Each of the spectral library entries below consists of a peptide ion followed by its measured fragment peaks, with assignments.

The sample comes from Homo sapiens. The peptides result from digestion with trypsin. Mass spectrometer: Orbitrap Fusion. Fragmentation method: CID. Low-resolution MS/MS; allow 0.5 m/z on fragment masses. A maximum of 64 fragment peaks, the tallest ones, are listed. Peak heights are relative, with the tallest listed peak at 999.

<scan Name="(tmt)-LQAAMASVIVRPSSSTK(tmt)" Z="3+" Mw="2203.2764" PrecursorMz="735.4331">
<mz_array>230.17 315.30 343.29 376.35 443.43 471.40 477.36 492.30 542.42 586.47 613.49 614.54 651.53 671.64 685.65 686.62 695.55 700.08 703.12 704.16 709.65 713.97 715.55 717.61 719.81 720.94 721.80 723.72 725.13 726.17 727.14 729.67 744.55 761.94 785.74 796.70 801.66 815.59 827.25 832.21 833.30 834.63 835.54 836.47 867.66 868.68 884.58 902.64 923.13 924.27 931.74 932.63 974.53 983.60 988.26 989.06 1001.63 1014.99 1015.75 1016.82 1023.97 1024.86 1025.75 1114.72</mz_array>
<intensity_array>132 55 171 78 55 152 60 70 124 63 147 61 67 69 368 103 84 65 57 80 58 75 114 149 103 255 91 72 95 100 173 152 65 58 182 193 118 61 59 267 85 63 494 147 306 108 72 79 123 127 581 100 75 66 327 84 61 63 71 125 728 999 505 55</intensity_array>
<ann>"" "a1" "b1" "y1" "a2" "b2" "y2" "b8-18^2" "b3" "" "b4" "b4+i" "y4" "" "b11^2" "" "y11^2" "" "" "" "" "" "" "" "" "" "" "" "b12-18^2" "" "" "precursor-18^3" "b5" "" "" "y13^2" "" "b6" "" "y14^2" "" "" "y6" "y6+i" "y15^2" "" "b7-18" "b7" "" "" "y16^2" "" "y7-17" "b8-18" "" "" "b8" "" "" "" "" "" "" "b9"</ann>
</scan>
Confidence: secure, 99%

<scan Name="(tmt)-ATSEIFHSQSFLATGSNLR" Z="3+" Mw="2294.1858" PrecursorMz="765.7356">
<mz_array>508.39 537.88 542.94 546.36 551.82 560.42 606.73 607.46 615.93 618.31 641.33 647.39 648.33 650.50 659.44 700.59 702.60 709.31 710.05 718.45 719.54 723.77 724.38 731.44 732.66 733.65 734.69 736.66 737.30 738.31 741.12 742.13 743.36 744.46 745.46 748.19 749.38 750.31 752.76 753.83 754.44 755.34 756.70 759.84 789.56 825.09 829.94 831.51 832.55 839.66 863.12 866.61 875.59 878.52 879.48 909.59 978.60 1015.53 1061.41 1065.59 1066.57 1193.62 1280.71 1281.71</mz_array>
<intensity_array>597 135 210 428 623 202 416 223 366 310 155 494 127 433 391 324 126 269 250 999 215 541 240 517 376 463 145 193 136 131 143 161 162 296 228 198 273 161 183 632 165 231 412 477 709 579 234 778 190 141 127 221 187 800 243 167 420 140 204 548 236 226 409 204</intensity_array>
<ann>"b7^2" "" "" "y5" "b8^2" "" "" "" "b9^2" "b4" "y12^2" "y6" "y6+i" "" "b10^2" "" "" "y13^2" "" "y7" "y7+i" "" "" "b5" "" "" "" "" "" "" "" "" "" "" "" "" "" "" "" "" "" "" "" "precursor-18^3" "b12^2" "b13^2" "" "y8" "y8+i" "y15^2" "" "b14-18^2" "b14^2" "b6" "b6+i" "" "y9" "b7" "b18^2" "y10" "y10+i" "y11" "y12" "y12+i"</ann>
</scan>
Confidence: secure, 99%

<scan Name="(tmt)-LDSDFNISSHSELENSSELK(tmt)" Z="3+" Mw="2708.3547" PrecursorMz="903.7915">
<mz_array>343.28 376.29 458.30 489.43 618.50 623.56 659.75 660.45 664.64 673.33 703.11 705.44 706.57 717.11 722.14 723.02 759.12 772.61 773.36 781.26 782.06 792.46 795.47 820.34 829.84 838.52 867.49 875.61 877.32 881.70 882.89 886.44 887.69 889.48 890.46 892.26 893.12 895.28 921.42 951.05 959.68 994.63 1003.34 1017.41 1034.52 1035.56 1036.61 1047.25 1102.59 1104.36 1111.40 1112.05 1121.53 1148.65 1149.65 1159.61 1168.28 1191.76 1208.52 1276.99 1277.77 1278.74 1364.72 1365.58</mz_array>
<intensity_array>94 206 192 169 184 117 439 164 153 97 132 210 123 268 128 107 103 316 155 178 259 306 129 170 207 999 97 94 162 222 353 343 183 262 145 435 282 98 199 111 345 179 254 209 282 341 203 229 145 115 248 167 97 98 311 131 465 94 134 142 113 120 135 166</intensity_array>
<ann>"b1" "y1" "b2" "y2" "y3" "" "" "b4" "" "b10^2" "" "y4" "y4+i" "b11^2" "" "" "" "b12-18^2" "" "" "" "y5" "" "" "" "y13^2" "" "" "" "" "" "" "" "y6-17" "y6-17+i" "" "" "y14^2" "b6" "" "b15^2" "" "" "" "b7" "y7" "y7+i" "" "" "" "" "" "b8" "y8" "" "" "" "" "b9" "" "" "" "y10" ""</ann>
</scan>
Confidence: secure, 99%

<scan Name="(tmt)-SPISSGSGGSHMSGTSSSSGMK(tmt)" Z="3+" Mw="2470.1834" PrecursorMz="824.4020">
<mz_array>246.19 376.22 564.37 578.61 583.40 592.42 643.90 651.38 657.78 658.50 701.40 713.32 729.89 738.44 764.90 770.56 771.57 772.42 780.50 788.30 794.46 800.29 802.38 803.33 804.33 806.30 807.06 808.08 809.10 809.81 810.89 812.74 813.50 814.45 818.18 818.85 849.52 858.39 897.69 902.28 912.43 945.62 959.71 1013.61 1028.66 1046.59 1070.54 1077.82 1078.57 1089.64 1094.74 1102.80 1103.86 1104.66 1113.11 1139.76 1140.65 1148.69 1149.62 1154.88 1156.87 1157.65 1158.60 1288.61</mz_array>
<intensity_array>35 48 64 57 89 230 35 62 95 53 104 42 76 85 49 54 45 58 70 132 41 67 64 48 70 150 38 48 314 164 34 999 259 75 499 45 52 52 52 48 101 54 46 33 41 99 90 34 62 39 70 52 81 102 80 59 38 83 40 49 46 229 92 73</intensity_array>
<ann>"" "y1" "y3" "" "b11-18^2" "b11^2" "" "y4" "b12^2" "" "b5 or b13^2" "" "b14^2" "y5" "" "" "" "" "b15^2" "" "" "" "" "" "" "" "" "" "" "" "" "" "" "" "precursor-18^3" "" "" "" "" "" "y7" "" "" "y8" "" "b10" "y9" "" "" "" "" "" "" "" "" "" "" "" "" "" "" "y10" "y10+i" "y11"</ann>
</scan>
Confidence: secure, 99%